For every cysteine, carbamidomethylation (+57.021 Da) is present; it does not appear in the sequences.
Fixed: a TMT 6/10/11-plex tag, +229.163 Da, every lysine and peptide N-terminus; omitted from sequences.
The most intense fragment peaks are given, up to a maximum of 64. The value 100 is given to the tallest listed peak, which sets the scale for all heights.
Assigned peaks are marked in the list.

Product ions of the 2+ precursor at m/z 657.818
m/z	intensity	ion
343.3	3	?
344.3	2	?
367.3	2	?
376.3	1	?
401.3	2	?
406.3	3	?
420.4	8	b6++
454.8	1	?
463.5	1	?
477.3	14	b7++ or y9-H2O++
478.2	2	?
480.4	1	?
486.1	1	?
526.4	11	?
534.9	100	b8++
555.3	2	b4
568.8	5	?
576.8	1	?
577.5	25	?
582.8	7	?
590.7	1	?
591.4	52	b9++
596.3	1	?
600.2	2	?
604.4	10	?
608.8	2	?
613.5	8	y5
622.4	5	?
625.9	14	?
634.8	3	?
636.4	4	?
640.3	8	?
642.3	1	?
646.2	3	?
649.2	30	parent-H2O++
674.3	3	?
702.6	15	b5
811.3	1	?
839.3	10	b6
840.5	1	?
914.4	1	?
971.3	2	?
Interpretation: NGPGFHNDID (99%)
Elemental formula: C54[13C]4H84N15[15N]O19
Calculated monoisotopic mass: 1313.6203 Da
Explained intensity: 65%
Backbone bonds with an ion: 5 of 9
Protein: Far upstream element-binding protein 3 (FUBP3, Q96I24)
Protein positions: 150-159
Taxon: Homo sapiens
Stretches of unproven order: N1-G4, N7-D8

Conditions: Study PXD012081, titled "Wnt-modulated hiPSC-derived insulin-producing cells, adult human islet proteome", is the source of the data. The sample material stems from Homo sapiens. The sample: run type: fraction series; material: hiPSC-derived pancreatic endocrine cells and adult pancreatic islets (mixed in TMT pool); extract: basic pH reversed-phase peptide fraction. Enzymatic digestion was performed using trypsin. Instrument: Orbitrap Fusion (fragmentation by CID). Low-resolution MS/MS; allow 0.5 m/z on fragment masses.